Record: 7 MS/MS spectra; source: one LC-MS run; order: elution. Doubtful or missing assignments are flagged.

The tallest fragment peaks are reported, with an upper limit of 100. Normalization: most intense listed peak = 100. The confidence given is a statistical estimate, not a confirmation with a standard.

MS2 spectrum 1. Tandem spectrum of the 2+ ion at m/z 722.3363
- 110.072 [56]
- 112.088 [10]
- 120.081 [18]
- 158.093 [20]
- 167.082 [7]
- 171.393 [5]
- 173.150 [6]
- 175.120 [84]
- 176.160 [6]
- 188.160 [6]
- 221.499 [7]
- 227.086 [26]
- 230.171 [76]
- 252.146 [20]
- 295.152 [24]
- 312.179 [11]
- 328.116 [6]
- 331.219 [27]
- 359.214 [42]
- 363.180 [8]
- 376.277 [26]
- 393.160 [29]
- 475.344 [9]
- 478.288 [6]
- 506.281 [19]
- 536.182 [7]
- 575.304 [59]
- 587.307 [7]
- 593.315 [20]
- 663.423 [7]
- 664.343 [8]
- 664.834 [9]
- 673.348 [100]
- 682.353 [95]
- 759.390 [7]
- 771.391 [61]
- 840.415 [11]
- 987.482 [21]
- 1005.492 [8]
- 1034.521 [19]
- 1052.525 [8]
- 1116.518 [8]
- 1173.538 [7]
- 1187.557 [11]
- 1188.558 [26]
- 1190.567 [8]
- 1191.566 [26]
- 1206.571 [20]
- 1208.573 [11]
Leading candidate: (+229.16)-EFS(+79.97)PSFQHR
Reliability: very likely, 85%
Next best: (+229.16)-EFSPS(+79.97)FQHR (long shot, 15%)
The doubt is over which residue is modified.
Cleavages seen: 6 of 8
From protein: Junctophilin-3 (Jph3, Q9ET77)
Residues: 418-426
Organism: Mus musculus
Peak identities for the leading candidate: imm. H 110.07; imm. R-NH3 112.09; imm. F 120.08; y1-NH3 158.09; y1 175.12; tag ion 230.17; y2-NH3 295.15; y2 312.18; a1 331.22; b1 359.21; a2 478.29; b2 506.28; b3-H3PO4 575.30; y4 587.31; p-H3PO4²⁺ 673.35; b5-H3PO4 759.39; y6 771.39; y7-H3PO4 840.42; y8-H3PO4 987.48; b7-H3PO4 1034.52

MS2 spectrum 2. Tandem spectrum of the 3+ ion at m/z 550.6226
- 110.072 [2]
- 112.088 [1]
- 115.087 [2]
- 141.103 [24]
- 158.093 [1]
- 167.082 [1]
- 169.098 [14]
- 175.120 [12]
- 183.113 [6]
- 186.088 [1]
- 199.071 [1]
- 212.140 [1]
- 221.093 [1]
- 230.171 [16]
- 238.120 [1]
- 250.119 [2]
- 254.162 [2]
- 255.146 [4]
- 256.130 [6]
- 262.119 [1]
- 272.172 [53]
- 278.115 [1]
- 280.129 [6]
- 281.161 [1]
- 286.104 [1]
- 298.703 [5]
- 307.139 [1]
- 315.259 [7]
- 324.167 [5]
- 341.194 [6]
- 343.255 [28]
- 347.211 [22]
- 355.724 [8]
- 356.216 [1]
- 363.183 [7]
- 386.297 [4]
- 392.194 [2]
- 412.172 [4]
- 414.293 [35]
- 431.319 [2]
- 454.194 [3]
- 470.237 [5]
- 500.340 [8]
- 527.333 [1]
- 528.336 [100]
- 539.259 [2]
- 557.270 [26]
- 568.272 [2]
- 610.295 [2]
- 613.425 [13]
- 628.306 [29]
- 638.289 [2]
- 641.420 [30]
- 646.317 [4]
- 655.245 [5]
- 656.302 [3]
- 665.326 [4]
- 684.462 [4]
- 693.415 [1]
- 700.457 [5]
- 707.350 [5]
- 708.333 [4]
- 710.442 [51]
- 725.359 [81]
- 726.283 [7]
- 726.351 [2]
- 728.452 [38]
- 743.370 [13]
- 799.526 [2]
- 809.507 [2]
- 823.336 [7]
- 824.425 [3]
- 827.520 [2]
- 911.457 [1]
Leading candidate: (+229.16)-LANISVPASES(+79.97)PR
Reliability: near certain, 99%
Next best: nothing close
Cleavages seen: 10 of 12
From protein: 182 kDa tankyrase-1-binding protein (Tnks1bp1, P58871)
Residues: 290-302
Organism: Mus musculus
Peak identities: imm. R-NH3 112.09; int(PA-CO) 141.10; y1-NH3 158.09; int(PA) 169.10; y1 175.12; int(AN) 186.09; tag ion 230.17; int(PAS-H2O) 238.12; y2-H2O 254.16; y2-NH3 255.15; int(PAS) 256.13; y2 272.17; a1 315.26; y3-H3PO4 341.19; b1 343.26; y7-H3PO4²⁺ 363.18; a2 386.30; y7²⁺ 412.17; b2 414.29; y4-H3PO4 470.24; a3 500.34; b3 528.34; y5-H3PO4 557.27; a4 613.43; y6-H3PO4 628.31; b4 641.42; y5 655.25; a5 700.46; b5-H2O 710.44; y7-H3PO4 725.36; y6 726.28; b5 728.45; a6 799.53; b6-H2O 809.51; y7 823.34; y8-H3PO4 824.43; b6 827.52; y9-H3PO4 911.46

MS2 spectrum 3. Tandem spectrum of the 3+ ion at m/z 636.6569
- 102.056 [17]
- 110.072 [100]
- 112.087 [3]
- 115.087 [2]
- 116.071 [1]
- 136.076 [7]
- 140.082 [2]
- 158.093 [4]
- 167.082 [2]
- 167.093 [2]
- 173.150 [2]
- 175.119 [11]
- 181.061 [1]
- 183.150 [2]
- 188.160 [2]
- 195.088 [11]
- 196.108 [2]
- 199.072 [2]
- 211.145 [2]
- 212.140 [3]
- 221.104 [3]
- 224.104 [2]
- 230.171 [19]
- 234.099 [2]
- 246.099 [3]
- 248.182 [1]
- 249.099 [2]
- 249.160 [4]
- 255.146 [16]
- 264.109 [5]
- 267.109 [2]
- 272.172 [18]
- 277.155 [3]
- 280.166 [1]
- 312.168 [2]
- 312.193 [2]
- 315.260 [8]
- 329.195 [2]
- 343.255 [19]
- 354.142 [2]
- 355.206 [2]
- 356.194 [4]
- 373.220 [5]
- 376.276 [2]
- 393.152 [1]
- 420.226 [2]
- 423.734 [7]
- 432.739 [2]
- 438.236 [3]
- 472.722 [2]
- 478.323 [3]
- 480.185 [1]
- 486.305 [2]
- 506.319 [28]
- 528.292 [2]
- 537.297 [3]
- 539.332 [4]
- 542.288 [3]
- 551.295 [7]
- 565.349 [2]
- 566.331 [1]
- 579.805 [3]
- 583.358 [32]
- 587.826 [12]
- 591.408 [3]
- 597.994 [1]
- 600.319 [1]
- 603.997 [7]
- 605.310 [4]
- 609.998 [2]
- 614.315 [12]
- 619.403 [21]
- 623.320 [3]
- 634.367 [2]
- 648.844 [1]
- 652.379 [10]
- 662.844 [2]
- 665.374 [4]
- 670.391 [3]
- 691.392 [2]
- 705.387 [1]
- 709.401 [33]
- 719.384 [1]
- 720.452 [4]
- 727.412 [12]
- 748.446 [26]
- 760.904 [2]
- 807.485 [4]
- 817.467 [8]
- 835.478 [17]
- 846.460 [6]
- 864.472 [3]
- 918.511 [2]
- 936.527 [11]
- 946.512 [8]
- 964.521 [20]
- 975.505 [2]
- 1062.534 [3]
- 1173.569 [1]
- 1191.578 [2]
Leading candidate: (+229.16)-IYLESEHGS(+79.97)PLTPR
Reliability: near certain, 99%
Next best: nothing close
Cleavages seen: 13 of 13
From protein: BCL11 transcription factor A (Bcl11a, Q9QYE3)
Residues: 197-210
Organism: Mus musculus
Peak identities: imm. E 102.06; imm. H 110.07; imm. R-NH3 112.09; imm. Y 136.08; y1-NH3 158.09; int(HG-CO) 167.09; y1 175.12; int(PL-CO) 183.15; int(HG) 195.09; int(PL) 211.15; tag ion 230.17; int(EH-H2O) 249.10; int(YL-CO) 249.16; y2-NH3 255.15; int(EH) 267.11; y2 272.17; int(YL) 277.16; int(PLT) 312.19; a1 315.26; b1 343.26; int(SEH) 354.14; y3-H2O 355.21; y3-NH3 356.19; y3 373.22; y8-H3PO4²⁺ 423.73; y8²⁺ 472.72; a2 478.32; y4 486.31; b2 506.32; b7-H2O²⁺ 542.29; b7²⁺ 551.30; y5-H2O 565.35; y5-NH3 566.33; b8²⁺ 579.81; y5 583.36; a3 591.41; p-H3PO4³⁺ 604.00; b9-H3PO4²⁺ 614.32; b3 619.40; y6-H3PO4 652.38; b10-H3PO4²⁺ 662.84; y7-H3PO4 709.40; b11-H3PO4²⁺ 719.38; a4 720.45; b4 748.45; a5 807.49; b5-H2O 817.47; b5 835.48; y8-H3PO4 846.46; a6 936.53; b6-H2O 946.51; b6 964.52; y9-H3PO4 975.51; y10-H3PO4 1062.53; y11-H3PO4 1191.58

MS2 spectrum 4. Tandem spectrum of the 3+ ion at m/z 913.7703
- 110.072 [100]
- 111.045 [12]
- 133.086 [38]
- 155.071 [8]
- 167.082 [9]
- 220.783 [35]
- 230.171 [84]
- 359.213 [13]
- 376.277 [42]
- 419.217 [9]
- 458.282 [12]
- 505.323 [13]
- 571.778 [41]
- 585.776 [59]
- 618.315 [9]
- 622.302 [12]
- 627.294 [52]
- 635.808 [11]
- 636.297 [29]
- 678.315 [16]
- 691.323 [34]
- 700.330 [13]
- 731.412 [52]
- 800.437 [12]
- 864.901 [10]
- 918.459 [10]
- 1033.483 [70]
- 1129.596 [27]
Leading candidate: (+229.16)-EVC(+57.02)VSGGDHTQLTDLS(+79.97)PEEK(+229.16)
Reliability: near certain, 98%
Next best: nothing close
Cleavages seen: 12 of 19
From protein: A-kinase anchor protein 12 (Akap12, Q9WTQ5)
Residues: 452-471
Organism: Mus musculus
Peak identities: imm. H 110.07; tag ion 230.17; b1 359.21; y1 376.28; b2 458.28; y2 505.32; b9²⁺ 585.78; b3 618.32; b10-H2O²⁺ 627.29; b10²⁺ 636.30; b11-H2O²⁺ 691.32; b11²⁺ 700.33; y4 731.41; y5-H3PO4 800.44; b14²⁺ 864.90; b7 918.46; b8 1033.48; y8-H3PO4 1129.60

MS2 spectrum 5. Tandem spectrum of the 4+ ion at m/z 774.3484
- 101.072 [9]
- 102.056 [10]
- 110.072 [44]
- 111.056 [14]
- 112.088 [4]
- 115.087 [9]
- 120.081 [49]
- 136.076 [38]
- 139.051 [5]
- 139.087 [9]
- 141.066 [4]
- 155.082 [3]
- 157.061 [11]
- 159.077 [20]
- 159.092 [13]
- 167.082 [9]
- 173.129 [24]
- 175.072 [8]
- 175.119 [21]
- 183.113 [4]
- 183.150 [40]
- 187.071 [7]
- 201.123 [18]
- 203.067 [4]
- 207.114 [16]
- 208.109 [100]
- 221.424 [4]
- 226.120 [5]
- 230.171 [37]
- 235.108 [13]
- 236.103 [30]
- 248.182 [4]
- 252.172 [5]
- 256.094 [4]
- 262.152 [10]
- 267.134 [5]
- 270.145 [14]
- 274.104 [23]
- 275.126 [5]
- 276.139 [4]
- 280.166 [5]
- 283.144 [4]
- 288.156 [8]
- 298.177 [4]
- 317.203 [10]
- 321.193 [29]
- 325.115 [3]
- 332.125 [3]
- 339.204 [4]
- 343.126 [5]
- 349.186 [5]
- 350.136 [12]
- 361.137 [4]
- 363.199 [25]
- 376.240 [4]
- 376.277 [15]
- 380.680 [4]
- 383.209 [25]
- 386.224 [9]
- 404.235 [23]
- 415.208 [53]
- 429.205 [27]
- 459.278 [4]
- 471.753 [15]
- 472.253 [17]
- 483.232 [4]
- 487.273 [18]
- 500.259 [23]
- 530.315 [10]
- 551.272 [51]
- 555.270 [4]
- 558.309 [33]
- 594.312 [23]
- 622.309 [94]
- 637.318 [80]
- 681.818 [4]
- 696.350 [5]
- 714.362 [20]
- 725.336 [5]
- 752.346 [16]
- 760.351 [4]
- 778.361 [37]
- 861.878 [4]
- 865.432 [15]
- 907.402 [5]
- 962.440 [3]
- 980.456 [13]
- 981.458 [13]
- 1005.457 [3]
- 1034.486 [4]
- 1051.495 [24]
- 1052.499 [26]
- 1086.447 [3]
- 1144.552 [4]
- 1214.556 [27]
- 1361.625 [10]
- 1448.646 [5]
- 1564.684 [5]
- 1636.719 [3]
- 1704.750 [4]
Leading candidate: (+229.16)-SSM(+15.99)ASS(+79.97)PISSISADSFYADIDHHTSR
Reliability: likely, 75%
Next best: (+229.16)-SSM(+15.99)AS(+79.97)SPISSISADSFYADIDHHTSR (long shot, 15%)
The doubt is over which residue is modified.
From protein: Protein piccolo (Pclo, Q9QYX7)
Residues: 3947-3972
Organism: Mus musculus
Peak identities for the leading candidate: imm. H 110.07; imm. R-NH3 112.09; imm. F 120.08; imm. Y 136.08; int(AS-H2O) 141.07; int(SS-H2O) 157.06; int(AS) 159.08; int(IS-CO) 173.13; int(SS) 175.07; y1 175.12; int(IS-H2O) 183.11; int(AD) 187.07; int(IS) 201.12; int(DS) 203.07; int(SF-CO) 207.11; tag ion 230.17; int(SF) 235.11; int(SAD-H2O) 256.09; y2 262.15; int(ISS-H2O) 270.15; int(SAD) 274.10; int(HH) 275.13; int(PIS-H2O) 280.17; int(ISS) 288.16; int(PIS) 298.18; b1 317.20; int(DSF-H2O) 332.13; int(DSF) 350.14; int(SADS) 361.14; y3 363.20; a2 376.24; b2-H2O 386.22; b2 404.24; y4-NH3 483.23; b3-CH4SO 487.27; y4 500.26; b3 551.27; b4-CH4SO 558.31; a4 594.31; b4 622.31; y5 637.32; y6 752.35; b6-H3PO4 778.36; y7 865.43; y8-H2O 962.44; y8 980.46; y8 13C 981.46; y9 1051.50; y19-H2O²⁺ 1052.50; y10 1214.56; y11 1361.63

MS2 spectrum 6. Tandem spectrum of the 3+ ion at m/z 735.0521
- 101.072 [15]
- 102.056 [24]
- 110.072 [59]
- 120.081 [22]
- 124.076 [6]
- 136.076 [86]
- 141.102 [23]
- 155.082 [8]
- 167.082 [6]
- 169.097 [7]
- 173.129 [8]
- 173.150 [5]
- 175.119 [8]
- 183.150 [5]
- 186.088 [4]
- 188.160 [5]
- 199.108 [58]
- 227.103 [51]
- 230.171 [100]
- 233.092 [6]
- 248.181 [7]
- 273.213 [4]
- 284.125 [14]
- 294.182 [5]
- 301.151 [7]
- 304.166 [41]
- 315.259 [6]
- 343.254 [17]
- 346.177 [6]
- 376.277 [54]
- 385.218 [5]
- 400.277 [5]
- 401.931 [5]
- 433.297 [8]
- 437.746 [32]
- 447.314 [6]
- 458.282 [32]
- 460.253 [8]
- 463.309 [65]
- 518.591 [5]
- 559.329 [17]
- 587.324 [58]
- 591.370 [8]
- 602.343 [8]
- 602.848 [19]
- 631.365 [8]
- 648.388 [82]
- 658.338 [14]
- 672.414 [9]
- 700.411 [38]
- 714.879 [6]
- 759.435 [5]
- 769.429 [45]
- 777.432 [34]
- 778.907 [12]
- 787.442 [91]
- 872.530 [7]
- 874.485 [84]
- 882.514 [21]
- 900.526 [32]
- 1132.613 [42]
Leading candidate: (+229.16)-IDELSLYS(+79.97)VPEGQSK(+229.16)
Reliability: very likely, 90%
Next best: (+229.16)-IDELSLY(+79.97)SVPEGQSK(+229.16) (long shot, 5%)
The doubt is over which residue is modified.
Cleavages seen: 12 of 14
From protein: MICOS complex subunit Mic26 (Apoo, Q9DCZ4)
Residues: 37-51
Organism: Mus musculus
Peak identities for the leading candidate: imm. Q 101.07; imm. E 102.06; imm. Y 136.08; int(GQ) 186.09; int(PE-CO) 199.11; int(PE) 227.10; tag ion 230.17; int(PEG) 284.13; a1 315.26; b1 343.25; y1 376.28; y6²⁺ 437.75; b2 458.28; y2 463.31; a3 559.33; b3 587.32; y3 591.37; y4-NH3 631.37; y4 648.39; a4 672.41; b4 700.41; b5-H2O 769.43; y5 777.43; b5 787.44; a6 872.53; y6 874.49; b6-H2O 882.51; b6 900.53; b8-H3PO4 1132.61

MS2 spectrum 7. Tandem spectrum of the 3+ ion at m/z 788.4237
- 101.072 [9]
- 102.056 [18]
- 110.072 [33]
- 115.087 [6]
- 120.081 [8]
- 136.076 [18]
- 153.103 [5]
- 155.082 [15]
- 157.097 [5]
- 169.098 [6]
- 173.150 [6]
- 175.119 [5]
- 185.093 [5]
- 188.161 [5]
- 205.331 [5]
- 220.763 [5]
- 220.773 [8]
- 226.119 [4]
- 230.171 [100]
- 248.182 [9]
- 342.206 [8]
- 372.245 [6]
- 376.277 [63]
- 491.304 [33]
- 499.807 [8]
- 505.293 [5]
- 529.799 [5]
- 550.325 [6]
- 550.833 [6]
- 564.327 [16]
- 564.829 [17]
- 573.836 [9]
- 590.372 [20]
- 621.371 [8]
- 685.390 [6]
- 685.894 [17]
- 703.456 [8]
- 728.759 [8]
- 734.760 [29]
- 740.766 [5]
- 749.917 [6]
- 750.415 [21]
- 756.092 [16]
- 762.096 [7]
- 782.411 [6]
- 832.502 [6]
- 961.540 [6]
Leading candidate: (+229.16)-SK(+229.16)S(+79.97)M(+15.99)TAELEELVDK(+229.16)
Reliability: toss-up, 55%
Next best: (+229.16)-S(+79.97)K(+229.16)SM(+15.99)TAELEELVDK(+229.16) (toss-up, 40%); (+229.16)-SK(+229.16)SM(+15.99)T(+79.97)AELEELVDK(+229.16) (long shot, 5%)
The doubt is over which residue is modified.
Peak identities for the leading candidate: imm. E 102.06; tag ion 230.17; int(ELV) 342.21; b3-H3PO4²⁺ 372.25; y1 376.28; y2 491.30; y3 590.37; y4 703.46; p-H2O³⁺ 782.41; y5 832.50; y6 961.54

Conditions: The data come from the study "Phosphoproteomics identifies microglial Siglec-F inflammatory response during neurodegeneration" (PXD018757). Taxonomy: Mus musculus. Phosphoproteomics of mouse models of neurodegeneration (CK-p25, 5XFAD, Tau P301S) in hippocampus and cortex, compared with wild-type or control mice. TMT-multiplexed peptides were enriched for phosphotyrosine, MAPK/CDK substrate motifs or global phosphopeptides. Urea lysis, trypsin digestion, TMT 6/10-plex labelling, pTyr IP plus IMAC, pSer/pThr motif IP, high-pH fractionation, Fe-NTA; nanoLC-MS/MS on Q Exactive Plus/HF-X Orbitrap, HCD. Conditions of this sample: method: TMT labelled, phosphopeptide enrichment, LC-MS/MS. Proteins were subjected to digestion with trypsin. How were the ions fragmented? By HCD.